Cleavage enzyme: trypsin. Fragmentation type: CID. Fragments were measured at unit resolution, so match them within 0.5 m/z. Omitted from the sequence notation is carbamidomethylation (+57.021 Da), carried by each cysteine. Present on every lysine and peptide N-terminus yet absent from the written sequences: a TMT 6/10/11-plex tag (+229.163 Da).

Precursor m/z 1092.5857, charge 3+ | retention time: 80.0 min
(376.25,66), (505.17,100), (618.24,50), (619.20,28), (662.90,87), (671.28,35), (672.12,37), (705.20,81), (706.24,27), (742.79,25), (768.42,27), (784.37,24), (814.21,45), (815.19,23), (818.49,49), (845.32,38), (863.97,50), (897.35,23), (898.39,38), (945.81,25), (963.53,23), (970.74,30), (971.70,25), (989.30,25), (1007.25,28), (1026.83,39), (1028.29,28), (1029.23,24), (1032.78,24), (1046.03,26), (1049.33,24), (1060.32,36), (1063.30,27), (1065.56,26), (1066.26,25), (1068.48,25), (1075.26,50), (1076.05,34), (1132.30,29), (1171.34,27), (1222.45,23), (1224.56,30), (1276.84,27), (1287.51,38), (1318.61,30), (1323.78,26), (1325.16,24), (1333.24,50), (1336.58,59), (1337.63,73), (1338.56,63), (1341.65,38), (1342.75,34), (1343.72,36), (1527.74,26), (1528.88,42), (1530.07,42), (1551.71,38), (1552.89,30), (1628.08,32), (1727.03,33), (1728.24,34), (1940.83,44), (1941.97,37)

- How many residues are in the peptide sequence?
  26 amino acid residues.

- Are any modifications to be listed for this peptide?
  No, none.

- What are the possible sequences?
  1. VISAALLEDTVGEVVDVNECDLSIEK [almost certain, 99%]

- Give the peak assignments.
  376.25  y1
505.17  y2
618.24  y3
671.28  b5
705.20  y4
706.24  y4 13C
784.37  b6
814.21  b14++
818.49  y5
863.97  b15++
897.35  b7
970.74  b17++
1068.48  y17++
1222.45  y8
1224.56  b10-H2O
1323.78  b11-H2O
1336.58  y9
1341.65  b11
1342.75  b11 13C
1527.74  b13

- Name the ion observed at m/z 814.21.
  What appears at m/z 814.21 is b14++, namely the first 14 residues (VISAALLEDTVGEV), charge 2+.